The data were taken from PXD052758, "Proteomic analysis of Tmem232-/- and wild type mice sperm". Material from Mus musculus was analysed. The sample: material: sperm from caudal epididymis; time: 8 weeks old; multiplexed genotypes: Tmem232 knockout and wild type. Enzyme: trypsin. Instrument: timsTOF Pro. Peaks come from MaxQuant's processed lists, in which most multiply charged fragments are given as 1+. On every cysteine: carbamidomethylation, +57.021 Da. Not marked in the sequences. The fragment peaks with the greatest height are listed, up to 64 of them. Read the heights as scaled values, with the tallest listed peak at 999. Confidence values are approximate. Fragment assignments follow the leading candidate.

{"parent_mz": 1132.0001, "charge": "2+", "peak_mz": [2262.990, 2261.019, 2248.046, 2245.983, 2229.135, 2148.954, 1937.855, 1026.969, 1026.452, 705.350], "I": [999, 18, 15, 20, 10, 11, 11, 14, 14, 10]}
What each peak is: y5 = 705.350, y17++ = 1026.452, y18 = 2148.954, prec = 2262.990
Call: NPDFHGYDSDPVVDVWNMR
Assignment confidence: toss-up
Measured neutral mass: 2261.986 Da